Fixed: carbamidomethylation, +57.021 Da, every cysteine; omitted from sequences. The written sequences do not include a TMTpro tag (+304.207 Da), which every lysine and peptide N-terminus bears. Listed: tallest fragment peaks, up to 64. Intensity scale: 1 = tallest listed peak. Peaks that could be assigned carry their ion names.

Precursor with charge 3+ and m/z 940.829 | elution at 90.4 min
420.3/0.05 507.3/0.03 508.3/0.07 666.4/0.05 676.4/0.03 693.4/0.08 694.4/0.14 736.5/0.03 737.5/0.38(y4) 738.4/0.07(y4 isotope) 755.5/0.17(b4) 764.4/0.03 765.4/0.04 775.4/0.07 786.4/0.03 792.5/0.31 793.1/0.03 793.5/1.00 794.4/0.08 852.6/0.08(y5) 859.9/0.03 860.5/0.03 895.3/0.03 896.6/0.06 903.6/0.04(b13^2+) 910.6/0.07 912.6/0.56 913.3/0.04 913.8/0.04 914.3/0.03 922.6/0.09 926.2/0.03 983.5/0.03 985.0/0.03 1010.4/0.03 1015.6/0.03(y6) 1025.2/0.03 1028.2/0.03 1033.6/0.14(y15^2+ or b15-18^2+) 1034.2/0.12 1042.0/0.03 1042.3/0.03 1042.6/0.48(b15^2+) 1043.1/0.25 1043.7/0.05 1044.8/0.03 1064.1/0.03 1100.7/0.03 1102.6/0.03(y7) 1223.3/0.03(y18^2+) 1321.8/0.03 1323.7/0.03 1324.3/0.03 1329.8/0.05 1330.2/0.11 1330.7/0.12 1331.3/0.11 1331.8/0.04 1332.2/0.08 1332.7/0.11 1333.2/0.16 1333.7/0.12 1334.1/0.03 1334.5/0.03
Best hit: AYTDLSRPYSLFSYN(+0.98)TQGK
Confidence: likely
Next best: AYTDLSRPYSLFSYNTQ(+0.98)GK (long shot)
Source protein: Pentraxin family member (APCS, F7H1V9); Precursor neutral mass: 2819.465 Da

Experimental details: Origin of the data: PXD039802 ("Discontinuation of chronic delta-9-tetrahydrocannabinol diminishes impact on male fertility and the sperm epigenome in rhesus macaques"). The sample is from Macaca mulatta. The sample: run type: fraction series; material: seminal fluid; mixed conditions: pre-THC, moderate THC, heavy THC and post-discontinuation samples plus pooled reference. Enzyme: trypsin. MS instrument: Orbitrap Fusion. The fragment scans are low resolution (about ±0.5 m/z).